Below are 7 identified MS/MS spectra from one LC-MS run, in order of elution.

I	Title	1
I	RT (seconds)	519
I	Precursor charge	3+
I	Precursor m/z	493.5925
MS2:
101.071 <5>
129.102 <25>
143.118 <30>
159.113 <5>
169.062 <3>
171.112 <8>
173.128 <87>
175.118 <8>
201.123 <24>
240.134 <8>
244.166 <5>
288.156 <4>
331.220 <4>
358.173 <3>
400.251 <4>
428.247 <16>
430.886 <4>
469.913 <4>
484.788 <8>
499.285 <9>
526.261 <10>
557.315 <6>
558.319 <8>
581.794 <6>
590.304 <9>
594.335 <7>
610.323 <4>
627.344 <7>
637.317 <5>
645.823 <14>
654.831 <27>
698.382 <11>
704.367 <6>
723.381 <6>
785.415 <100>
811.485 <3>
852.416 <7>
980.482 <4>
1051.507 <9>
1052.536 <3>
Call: AVEKAQEEFRSGK (0.99)
Intensity explained: 41%
Cleavages seen: 8 of 12
Peak labels: 101.071 -> imm(Q), 129.102 -> y1-H2O, 143.118 -> a2, 171.112 -> b2, 428.247 -> b4, 469.913 -> y12 3+, 499.285 -> b5, 526.261 -> y9 2+, 581.794 -> y10-NH3 2+, 590.304 -> y10 2+, 594.335 -> y5, 610.323 -> b6-NH3, 627.344 -> b6, 645.823 -> y11-H2O 2+, 654.831 -> y11 2+, 704.367 -> y12 2+, 723.381 -> y6, 852.416 -> y7, 980.482 -> y8, 1051.507 -> y9

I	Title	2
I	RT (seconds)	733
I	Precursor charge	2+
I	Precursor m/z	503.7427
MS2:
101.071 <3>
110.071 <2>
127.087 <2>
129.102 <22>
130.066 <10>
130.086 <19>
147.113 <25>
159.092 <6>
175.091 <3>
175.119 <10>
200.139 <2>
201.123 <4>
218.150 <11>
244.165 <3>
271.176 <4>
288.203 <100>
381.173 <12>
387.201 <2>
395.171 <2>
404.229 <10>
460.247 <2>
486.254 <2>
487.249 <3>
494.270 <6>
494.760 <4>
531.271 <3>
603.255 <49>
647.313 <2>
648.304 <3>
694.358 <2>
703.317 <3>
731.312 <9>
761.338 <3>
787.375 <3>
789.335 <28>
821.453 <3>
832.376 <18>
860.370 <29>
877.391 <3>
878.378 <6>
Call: AMREDWAK (0.99)
Intensity explained: 55%
Cleavages seen: 4 of 7
Peak labels: 129.102 -> y1-H2O, 130.086 -> y1-NH3, 147.113 -> y1, 159.092 -> imm(W), 175.091 -> a2, 200.139 -> y2-H2O, 201.123 -> y2-NH3, 218.150 -> y2, 387.201 -> y3-NH3, 395.171 -> b6 2+, 404.229 -> y3, 603.255 -> b5, 648.304 -> y5, 761.338 -> a6, 787.375 -> y6-NH3, 789.335 -> b6, 832.376 -> a7, 860.370 -> b7

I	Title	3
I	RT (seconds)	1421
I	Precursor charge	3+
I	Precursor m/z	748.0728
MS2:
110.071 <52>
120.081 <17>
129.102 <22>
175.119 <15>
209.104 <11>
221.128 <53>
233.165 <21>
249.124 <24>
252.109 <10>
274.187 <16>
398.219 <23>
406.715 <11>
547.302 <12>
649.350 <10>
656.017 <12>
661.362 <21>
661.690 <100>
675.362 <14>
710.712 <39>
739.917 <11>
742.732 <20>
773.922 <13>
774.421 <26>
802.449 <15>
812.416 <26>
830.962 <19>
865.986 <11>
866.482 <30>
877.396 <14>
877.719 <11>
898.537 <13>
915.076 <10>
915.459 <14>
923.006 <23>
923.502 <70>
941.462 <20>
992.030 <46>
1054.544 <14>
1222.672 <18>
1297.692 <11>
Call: IFHNALHINKLEHQLQMR (0.99)
Intensity explained: 30%
Cleavages seen: 9 of 17
Peak labels: 110.071 -> imm(H), 120.081 -> imm(F), 175.119 -> y1, 233.165 -> a2, 398.219 -> b3, 406.715 -> y6 2+, 547.302 -> y4, 675.362 -> y5, 773.922 -> y12 2+, 812.416 -> y6, 865.986 -> y14 2+, 923.006 -> y15 2+, 941.462 -> y7, 1054.544 -> y8

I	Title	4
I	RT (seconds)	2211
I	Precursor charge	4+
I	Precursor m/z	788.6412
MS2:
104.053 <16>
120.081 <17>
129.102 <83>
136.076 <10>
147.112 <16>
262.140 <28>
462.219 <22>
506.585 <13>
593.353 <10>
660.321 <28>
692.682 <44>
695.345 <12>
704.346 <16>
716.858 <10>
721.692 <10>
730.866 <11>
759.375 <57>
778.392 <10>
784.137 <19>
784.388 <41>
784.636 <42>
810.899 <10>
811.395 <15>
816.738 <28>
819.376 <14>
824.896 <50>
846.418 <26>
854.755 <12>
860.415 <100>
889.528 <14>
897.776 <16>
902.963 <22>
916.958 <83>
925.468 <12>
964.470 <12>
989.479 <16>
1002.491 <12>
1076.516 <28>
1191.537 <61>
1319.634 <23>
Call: RVDRFTHFAMGAAGMALKDSGLDLEAEDK (0.99)
Intensity explained: 88%
Cleavages seen: 14 of 28
Peak labels: 104.053 -> imm(M), 120.081 -> b2-NH3 2+, 129.102 -> y1-H2O, 147.112 -> y1, 262.140 -> y2, 462.219 -> y4, 506.585 -> b14 3+, 660.321 -> y12 2+, 692.682 -> b19 3+, 695.345 -> b12 2+, 704.346 -> y6, 716.858 -> y13 2+, 721.692 -> b20 3+, 730.866 -> b13 2+, 759.375 -> b14 2+, 778.392 -> b22 3+, 784.137 -> prec-H2O 4+, 784.388 -> prec-NH3 4+, 784.636 -> prec-NH3 4+ isotope, 816.738 -> b23 3+, 819.376 -> y7, 824.896 -> b15 2+, 846.418 -> y16 2+, 860.415 -> b16 2+, 916.958 -> b17 2+, 989.479 -> y9, 1002.491 -> b28 3+, 1076.516 -> y10, 1191.537 -> y11, 1319.634 -> y12

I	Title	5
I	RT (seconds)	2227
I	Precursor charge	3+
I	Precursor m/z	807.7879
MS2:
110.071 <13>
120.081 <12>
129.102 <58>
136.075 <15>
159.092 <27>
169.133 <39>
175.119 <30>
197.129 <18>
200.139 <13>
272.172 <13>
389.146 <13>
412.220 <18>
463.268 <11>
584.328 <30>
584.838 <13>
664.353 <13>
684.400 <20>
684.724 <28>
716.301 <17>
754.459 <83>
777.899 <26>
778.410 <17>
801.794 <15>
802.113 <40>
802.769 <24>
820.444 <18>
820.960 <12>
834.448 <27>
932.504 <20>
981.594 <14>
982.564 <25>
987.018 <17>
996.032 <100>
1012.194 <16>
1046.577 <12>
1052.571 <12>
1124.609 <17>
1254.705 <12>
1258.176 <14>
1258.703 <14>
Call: LGAEIRREIESWNLPVVQGVR (0.90)
Intensity explained: 36%
Cleavages seen: 7 of 20
Peak labels: 159.092 -> imm(W), 175.119 -> y1, 463.268 -> b8 2+, 584.328 -> b10 2+, 754.459 -> y7, 777.899 -> b13 2+, 801.794 -> prec-H2O 3+, 802.113 -> prec-NH3 3+, 834.448 -> b14 2+, 932.504 -> b16 2+, 981.594 -> y9, 1254.705 -> y11

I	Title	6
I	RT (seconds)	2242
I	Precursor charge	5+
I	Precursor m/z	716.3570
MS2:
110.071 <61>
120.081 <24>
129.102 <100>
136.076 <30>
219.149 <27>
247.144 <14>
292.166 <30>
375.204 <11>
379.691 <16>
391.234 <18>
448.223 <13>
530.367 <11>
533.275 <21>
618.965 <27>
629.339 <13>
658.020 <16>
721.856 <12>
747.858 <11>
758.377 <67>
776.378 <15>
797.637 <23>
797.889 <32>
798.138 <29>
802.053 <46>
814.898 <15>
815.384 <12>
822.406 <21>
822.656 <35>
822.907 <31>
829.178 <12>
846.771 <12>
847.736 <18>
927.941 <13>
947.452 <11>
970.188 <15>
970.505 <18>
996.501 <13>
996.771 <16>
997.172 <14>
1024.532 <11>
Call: YKVSLFDALHPLSDHPEWYVDGLHPTEQGAR (0.90)
Intensity explained: 45%
Cleavages seen: 11 of 30
Peak labels: 110.071 -> imm(H), 120.081 -> imm(F), 136.076 -> imm(Y), 292.166 -> b2, 379.691 -> y7 2+, 391.234 -> b3, 448.223 -> y8 2+, 533.275 -> y10 2+, 618.965 -> y16 3+, 721.856 -> y13 2+, 758.377 -> y7, 802.053 -> y21 3+, 814.898 -> y14 2+, 847.736 -> y22 3+, 927.941 -> y16 2+, 947.452 -> y25 3+

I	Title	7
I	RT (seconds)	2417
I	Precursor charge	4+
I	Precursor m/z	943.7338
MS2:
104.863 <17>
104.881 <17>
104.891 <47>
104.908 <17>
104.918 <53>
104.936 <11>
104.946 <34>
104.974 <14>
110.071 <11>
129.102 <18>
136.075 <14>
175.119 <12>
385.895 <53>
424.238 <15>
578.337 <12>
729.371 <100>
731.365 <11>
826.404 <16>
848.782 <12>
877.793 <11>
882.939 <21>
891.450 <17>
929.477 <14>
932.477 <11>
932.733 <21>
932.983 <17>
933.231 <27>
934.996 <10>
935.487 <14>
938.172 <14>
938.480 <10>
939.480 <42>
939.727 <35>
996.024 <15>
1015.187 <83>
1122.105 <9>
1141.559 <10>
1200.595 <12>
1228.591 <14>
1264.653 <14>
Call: GRVGLMDPWESPYYIILNANPDDRTPRVQVGSR (0.90)
Intensity explained: 49%
Cleavages seen: 10 of 32
Peak labels: 136.075 -> imm(Y), 175.119 -> y1, 385.895 -> y10 3+, 424.238 -> y11 3+, 578.337 -> y10 2+, 729.371 -> b7, 848.782 -> y22 3+, 877.793 -> y23 3+, 882.939 -> b15 2+, 891.450 -> y16 2+, 929.477 -> y32 4+, 939.480 -> b16 2+, 996.024 -> b17 2+, 1015.187 -> y26 3+, 1141.559 -> b10, 1228.591 -> b11

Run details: Sample: Akkermansia muciniphila ATCC BAA-835. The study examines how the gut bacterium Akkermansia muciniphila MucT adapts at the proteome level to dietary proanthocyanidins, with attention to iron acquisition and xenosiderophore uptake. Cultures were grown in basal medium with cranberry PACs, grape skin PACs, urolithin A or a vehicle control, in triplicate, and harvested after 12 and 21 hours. The sample: strain: MucT (ATCC BAA-835); material: cells; medium: basal medium; treatment: vehicle control; time: 12 h. Peptides were generated by digestion with trypsin. Peptides were fragmented with HCD and the spectra were recorded on Orbitrap Exploris 480.